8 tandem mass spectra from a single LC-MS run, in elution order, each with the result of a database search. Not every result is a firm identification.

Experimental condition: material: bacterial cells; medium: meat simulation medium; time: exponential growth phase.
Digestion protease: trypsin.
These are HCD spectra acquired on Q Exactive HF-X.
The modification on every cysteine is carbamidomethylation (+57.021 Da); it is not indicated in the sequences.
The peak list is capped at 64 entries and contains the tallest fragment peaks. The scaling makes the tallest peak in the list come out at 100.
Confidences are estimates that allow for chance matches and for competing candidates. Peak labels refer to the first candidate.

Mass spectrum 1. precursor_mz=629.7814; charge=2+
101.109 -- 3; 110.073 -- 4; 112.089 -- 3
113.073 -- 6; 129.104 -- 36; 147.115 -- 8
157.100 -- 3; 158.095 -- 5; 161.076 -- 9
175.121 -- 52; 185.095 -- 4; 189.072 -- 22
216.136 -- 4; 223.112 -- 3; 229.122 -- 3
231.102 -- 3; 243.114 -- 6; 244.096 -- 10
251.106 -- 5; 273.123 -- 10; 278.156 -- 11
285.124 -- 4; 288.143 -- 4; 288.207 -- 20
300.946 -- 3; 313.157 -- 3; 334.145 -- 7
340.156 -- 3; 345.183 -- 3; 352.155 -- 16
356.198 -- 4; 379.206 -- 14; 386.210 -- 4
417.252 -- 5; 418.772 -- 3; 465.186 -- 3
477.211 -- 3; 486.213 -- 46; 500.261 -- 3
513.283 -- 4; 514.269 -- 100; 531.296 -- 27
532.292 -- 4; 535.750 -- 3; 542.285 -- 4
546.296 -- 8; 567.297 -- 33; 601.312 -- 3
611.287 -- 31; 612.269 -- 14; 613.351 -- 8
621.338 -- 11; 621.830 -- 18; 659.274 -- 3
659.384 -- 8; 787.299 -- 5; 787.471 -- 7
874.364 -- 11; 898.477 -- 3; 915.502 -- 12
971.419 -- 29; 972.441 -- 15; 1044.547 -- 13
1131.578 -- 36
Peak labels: 110.073 immonium H, 161.076 a2, 189.072 b2, 285.124 y2, 288.143 b3, 477.211 y10-18^2+, 486.213 y10^2+, 535.750 y11^2+, 659.274 y6, 874.364 y9, 971.419 y10
Putative peptide: GMVPSGASTGEHE, uncertain

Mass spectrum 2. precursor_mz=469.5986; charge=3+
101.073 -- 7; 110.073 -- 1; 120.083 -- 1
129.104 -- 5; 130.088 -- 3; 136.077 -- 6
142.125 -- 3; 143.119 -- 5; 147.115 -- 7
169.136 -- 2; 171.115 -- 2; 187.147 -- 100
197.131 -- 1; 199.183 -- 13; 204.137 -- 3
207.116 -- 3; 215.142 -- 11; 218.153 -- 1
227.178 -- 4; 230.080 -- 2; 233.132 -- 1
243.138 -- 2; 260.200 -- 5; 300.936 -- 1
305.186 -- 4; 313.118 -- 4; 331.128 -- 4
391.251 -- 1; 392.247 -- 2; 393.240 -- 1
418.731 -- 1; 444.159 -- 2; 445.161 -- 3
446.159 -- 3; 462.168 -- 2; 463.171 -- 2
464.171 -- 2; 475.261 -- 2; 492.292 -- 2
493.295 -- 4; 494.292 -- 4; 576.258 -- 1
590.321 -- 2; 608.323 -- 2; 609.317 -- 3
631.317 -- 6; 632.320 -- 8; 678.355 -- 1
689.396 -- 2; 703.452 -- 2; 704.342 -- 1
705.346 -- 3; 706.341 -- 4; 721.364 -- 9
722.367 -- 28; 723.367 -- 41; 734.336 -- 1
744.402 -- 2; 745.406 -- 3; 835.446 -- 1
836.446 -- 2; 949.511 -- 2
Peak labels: 129.104 y1-18, 130.088 y1-17, 136.077 immonium Y, 147.115 y1, 199.183 a2, 227.178 b2, 475.261 y8^2+, 590.321 y5, 689.396 y6, 949.511 y8
Putative peptide: ILETPYVGEEKK as its M+1 isotope, favoured

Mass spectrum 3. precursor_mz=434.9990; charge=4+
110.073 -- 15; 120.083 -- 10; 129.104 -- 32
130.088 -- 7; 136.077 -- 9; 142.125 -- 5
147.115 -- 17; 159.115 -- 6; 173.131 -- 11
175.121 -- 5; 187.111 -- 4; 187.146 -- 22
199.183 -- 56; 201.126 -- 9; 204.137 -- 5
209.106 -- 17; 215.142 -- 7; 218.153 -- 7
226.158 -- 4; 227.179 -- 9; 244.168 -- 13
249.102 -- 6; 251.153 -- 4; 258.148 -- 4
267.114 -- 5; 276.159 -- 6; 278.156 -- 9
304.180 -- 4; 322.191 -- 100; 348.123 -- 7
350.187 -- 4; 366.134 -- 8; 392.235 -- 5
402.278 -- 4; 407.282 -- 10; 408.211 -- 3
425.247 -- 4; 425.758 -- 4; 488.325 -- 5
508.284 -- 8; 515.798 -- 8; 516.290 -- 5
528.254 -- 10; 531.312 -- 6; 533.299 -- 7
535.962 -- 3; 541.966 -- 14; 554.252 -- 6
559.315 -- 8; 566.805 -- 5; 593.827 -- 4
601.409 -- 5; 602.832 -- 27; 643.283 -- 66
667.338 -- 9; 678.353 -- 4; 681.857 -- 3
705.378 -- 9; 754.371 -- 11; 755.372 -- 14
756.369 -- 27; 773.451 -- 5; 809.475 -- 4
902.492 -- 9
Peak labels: 110.073 immonium H, 120.083 immonium F, 129.104 y1-18, 130.088 y1-17, 147.115 y1, 187.146 a2, 215.142 b2, 226.158 y2-18, 244.168 y2, 408.211 y7^2+, 425.247 b4-17, 508.284 y13^3+, 541.966 y14^3+, 678.353 y6, 705.378 y12^2+
Putative peptide: ITINRPQVHN[Deamidated]AFTPK, favoured

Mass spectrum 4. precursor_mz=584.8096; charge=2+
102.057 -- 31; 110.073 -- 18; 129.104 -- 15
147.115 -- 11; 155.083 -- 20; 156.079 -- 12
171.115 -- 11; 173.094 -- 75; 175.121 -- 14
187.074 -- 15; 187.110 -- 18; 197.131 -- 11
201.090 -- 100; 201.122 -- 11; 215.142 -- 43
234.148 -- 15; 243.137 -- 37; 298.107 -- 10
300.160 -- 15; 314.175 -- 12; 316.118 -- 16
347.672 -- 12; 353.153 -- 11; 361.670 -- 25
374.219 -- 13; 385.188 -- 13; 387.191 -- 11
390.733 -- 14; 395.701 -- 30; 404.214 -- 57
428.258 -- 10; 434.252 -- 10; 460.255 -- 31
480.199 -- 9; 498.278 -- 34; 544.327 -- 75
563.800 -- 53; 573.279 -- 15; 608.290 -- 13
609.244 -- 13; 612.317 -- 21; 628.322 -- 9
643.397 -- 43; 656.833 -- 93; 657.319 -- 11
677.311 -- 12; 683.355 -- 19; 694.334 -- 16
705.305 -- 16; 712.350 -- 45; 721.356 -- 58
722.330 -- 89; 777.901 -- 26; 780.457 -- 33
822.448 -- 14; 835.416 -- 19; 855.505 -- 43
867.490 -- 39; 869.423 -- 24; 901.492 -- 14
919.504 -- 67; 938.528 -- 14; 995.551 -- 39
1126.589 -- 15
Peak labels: 102.057 immonium E, 110.073 immonium H, 156.079 y1, 187.110 b2, 385.188 y3, 498.278 y4, 612.317 y6, 683.355 y7, 869.423 y9
Putative peptide: VSLGEAGGITQH, probable

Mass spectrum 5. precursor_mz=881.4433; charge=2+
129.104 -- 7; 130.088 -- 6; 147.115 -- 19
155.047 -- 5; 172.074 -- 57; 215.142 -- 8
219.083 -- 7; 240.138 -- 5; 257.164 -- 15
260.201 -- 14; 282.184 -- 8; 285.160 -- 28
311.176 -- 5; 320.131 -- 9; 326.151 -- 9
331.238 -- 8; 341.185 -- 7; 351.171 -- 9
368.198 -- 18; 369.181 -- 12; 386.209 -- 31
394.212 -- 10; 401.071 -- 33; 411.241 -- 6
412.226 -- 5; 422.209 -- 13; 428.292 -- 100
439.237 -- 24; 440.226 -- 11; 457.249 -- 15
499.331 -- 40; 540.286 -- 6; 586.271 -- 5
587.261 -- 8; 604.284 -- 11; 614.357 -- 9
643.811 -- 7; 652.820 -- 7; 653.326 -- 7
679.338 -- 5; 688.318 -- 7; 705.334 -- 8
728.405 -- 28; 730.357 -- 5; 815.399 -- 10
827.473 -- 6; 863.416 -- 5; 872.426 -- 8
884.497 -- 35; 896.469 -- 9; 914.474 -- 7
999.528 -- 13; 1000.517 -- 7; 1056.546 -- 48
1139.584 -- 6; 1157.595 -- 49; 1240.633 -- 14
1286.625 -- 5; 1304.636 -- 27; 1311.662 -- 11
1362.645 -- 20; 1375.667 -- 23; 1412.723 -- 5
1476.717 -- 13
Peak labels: 129.104 y1-18, 130.088 y1-17, 147.115 y1, 155.047 b2-17, 172.074 b2, 215.142 int IT, 219.083 int AM[Oxidation], 240.138 int APA, 257.164 a3, 260.201 y2, 282.184 int PAL, 285.160 b3, 320.131 int TAM[Oxidation], 331.238 y3, 368.198 b4-18, 369.181 b4-17, 386.209 b4, 428.292 y4, 439.237 b5-18, 457.249 b5, 499.331 y5, 540.286 b6-64, 586.271 b6-18, 587.261 b6-17, 604.284 b6, 614.357 y6, 643.811 y13-18^2+, 652.820 y13^2+, 653.326 y13^2+ 13C, 679.338 y14-18^2+, 705.334 b7, 728.405 y7, 730.357 y15-17^2+, 827.473 y8, 872.426 precursor-17^2+, 884.497 y9, 999.528 y10, 1056.546 y11, 1139.584 y12-18, 1157.595 y12, 1240.633 y13-64, 1286.625 y13-18, 1304.636 y13, 1375.667 y14, 1412.723 y15-64, 1476.717 y15
Putative peptide: GNITAM[Oxidation]TGDGVNDAPALK as its M+1 isotope, secure

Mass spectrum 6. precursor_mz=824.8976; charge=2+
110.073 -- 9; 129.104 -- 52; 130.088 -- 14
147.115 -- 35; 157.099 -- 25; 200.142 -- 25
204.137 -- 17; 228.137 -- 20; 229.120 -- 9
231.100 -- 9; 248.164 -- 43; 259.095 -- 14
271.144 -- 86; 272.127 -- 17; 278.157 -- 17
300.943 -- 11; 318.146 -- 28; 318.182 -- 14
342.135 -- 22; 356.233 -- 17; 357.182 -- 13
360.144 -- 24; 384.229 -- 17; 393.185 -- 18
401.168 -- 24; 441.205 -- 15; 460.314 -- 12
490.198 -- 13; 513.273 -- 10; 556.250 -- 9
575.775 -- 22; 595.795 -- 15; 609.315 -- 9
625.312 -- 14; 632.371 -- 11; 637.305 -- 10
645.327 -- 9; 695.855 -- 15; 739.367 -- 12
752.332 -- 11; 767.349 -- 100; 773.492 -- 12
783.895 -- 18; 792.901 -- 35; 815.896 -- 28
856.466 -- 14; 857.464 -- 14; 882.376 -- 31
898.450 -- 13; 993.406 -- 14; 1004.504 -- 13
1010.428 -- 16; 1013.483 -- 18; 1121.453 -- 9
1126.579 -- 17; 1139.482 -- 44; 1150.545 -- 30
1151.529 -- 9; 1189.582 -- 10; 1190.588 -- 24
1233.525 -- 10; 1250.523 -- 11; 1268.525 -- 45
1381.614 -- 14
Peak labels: 110.073 immonium H, 129.104 y1-18, 130.088 y1-17, 147.115 y1, 231.100 a2, 248.164 y2, 259.095 b2, 342.135 b3-18, 360.144 b3, 441.205 b4-18, 460.314 y4, 632.371 y6, 856.466 y8, 857.464 y8 13C, 1189.582 y10, 1190.588 y10 13C
Putative peptide: EETVWM[Oxidation]SHGDLVTK as its M+1 isotope, probable

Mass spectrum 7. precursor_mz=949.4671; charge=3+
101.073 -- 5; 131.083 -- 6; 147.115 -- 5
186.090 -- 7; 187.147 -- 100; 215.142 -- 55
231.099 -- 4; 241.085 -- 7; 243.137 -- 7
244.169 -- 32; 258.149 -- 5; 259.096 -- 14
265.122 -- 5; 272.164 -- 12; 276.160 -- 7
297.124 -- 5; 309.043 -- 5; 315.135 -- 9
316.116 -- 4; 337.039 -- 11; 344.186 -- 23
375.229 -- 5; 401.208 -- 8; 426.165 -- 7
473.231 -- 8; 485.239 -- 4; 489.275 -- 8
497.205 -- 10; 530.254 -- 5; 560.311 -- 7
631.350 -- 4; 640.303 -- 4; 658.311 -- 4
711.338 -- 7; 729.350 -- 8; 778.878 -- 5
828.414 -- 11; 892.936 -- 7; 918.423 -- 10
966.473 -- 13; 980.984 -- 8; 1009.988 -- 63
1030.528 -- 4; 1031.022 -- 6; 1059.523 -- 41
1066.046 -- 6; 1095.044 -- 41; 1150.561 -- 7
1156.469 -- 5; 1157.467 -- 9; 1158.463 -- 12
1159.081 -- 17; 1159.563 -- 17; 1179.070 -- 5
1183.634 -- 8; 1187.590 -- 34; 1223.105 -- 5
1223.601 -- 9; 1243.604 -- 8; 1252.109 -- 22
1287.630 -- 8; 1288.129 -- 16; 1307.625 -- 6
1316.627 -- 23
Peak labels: 101.073 immonium Q, 186.090 int GQ, 187.147 a2, 215.142 b2, 231.099 int EE-28, 241.085 int EE-18, 243.137 int LE, 258.149 int EK, 259.096 int EE, 272.164 int AVT, 297.124 int EGQ-18, 315.135 int EGQ, 316.116 int EEG, 344.186 b3, 473.231 b4, 530.254 b5, 560.311 y5, 631.350 y6, 640.303 b6-18, 658.311 b6, 711.338 b7-18, 729.350 b7, 778.878 y15^2+, 828.414 b8, 1009.988 y19^2+, 1059.523 y20^2+, 1095.044 y21^2+, 1150.561 y22-17^2+, 1159.081 y22^2+, 1179.070 y23-17^2+, 1187.590 y23^2+, 1252.109 y24^2+, 1307.625 y25-18^2+, 1316.627 y25^2+
Putative peptide: TLEEGQAVTFDVEDGN[Deamidated]RGPQAANVEKA, favoured / TLEEGQAVTFDVEDGNRGPQ[Deamidated]AANVEKA, outside chance

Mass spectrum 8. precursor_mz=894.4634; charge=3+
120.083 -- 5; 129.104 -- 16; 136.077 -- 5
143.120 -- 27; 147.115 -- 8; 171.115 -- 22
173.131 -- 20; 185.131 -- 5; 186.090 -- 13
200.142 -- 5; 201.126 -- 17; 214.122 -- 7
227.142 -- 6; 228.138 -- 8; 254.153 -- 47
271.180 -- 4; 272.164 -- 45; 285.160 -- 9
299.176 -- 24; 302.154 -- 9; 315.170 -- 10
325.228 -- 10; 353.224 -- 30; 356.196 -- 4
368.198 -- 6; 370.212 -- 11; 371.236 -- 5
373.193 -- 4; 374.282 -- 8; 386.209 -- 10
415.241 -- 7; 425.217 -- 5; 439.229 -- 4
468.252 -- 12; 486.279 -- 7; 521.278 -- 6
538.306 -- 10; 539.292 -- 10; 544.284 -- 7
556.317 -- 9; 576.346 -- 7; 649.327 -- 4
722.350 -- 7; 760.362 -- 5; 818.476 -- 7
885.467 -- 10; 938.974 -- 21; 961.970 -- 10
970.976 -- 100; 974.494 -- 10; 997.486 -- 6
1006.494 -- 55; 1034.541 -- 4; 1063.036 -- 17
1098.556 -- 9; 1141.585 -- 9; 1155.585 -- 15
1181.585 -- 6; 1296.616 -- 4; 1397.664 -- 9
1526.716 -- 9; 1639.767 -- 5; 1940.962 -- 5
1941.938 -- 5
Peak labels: 120.083 immonium F, 129.104 y1-18, 143.120 a2, 147.115 y1, 171.115 b2, 173.131 int TV-28, 185.131 int AI, 186.090 int NA, 201.126 int TV, 214.122 int VN, 254.153 b3-18, 272.164 b3, 285.160 int VNA, 299.176 int NAI, 302.154 int PGF, 315.170 int TVN, 353.224 b4-18, 370.212 int NAIA, 371.236 b4, 373.193 int APGF, 374.282 y3, 386.209 int TVNA, 415.241 int PGFI, 468.252 b5-17, 538.306 b6-18, 539.292 b6-17, 544.284 int PGFIE, 556.317 b6, 576.346 y5, 818.476 y7, 938.974 y17-64^2+, 961.970 y17-18^2+, 970.976 y17^2+, 974.494 y18-64^2+, 997.486 y18-18^2+, 1006.494 y18^2+, 1034.541 y9, 1063.036 y19^2+, 1098.556 y20^2+, 1155.585 y21^2+, 1181.585 y10, 1296.616 y11, 1397.664 y12, 1526.716 y13
Putative peptide: GITVNAIAPGFIETDM[Oxidation]TDELSDKVK as its M+1 isotope, secure